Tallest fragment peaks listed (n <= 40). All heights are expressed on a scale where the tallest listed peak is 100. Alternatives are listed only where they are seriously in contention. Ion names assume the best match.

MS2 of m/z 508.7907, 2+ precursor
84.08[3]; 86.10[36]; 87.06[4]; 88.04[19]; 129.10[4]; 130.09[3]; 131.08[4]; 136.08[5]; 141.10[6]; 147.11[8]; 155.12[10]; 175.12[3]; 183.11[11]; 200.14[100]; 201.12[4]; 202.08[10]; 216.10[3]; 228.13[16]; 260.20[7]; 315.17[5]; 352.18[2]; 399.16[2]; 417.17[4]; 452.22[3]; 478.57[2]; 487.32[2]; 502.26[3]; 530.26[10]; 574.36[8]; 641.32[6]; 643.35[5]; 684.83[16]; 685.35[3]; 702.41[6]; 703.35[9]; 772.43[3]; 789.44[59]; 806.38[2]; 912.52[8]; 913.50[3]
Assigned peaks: 147.11 is y1 +K, 260.20 is y2 +I, 487.32 is y4 +NI, 702.41 is y6 +QS, 789.44 is y7 +S, 228.13 is b2 +NI, 315.17 is b3 +S, 530.26 is b5 +QS, 129.10 is y1-H2O, 130.09 is y1-NH3, 87.06 is a1, 200.14 is a2, 502.26 is a5, 183.11 is int(IS-H2O), 201.12 is int(IS), 202.08 is int(SN), 216.10 is int(SQ), 417.17 is int(SQSN), 84.08 is Imm-K-NH3, 86.10 is Imm-L/I
Candidate sequences:
#1 NISQSNIIK, 0.99
Calculated monoisotopic mass: 1015.5662 Da
Precursor mass error: +0.6 ppm
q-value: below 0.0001
From protein: Uncharacterized protein (NEZAVI_LOCUS5994, A0A9P0MLB3)
Measured neutral mass: 1015.567 Da
Residues the ladder does not order: N1-I2, Q4-S5, N6-I7

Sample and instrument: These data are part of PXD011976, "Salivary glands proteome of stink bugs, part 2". The material is from Nezara viridula. Sample details: material: salivary glands; sex and stage: mature female; extract: soluble protein extract, trypsin digest. The peptides result from digestion with trypsin. These spectra were measured on Q Exactive Plus.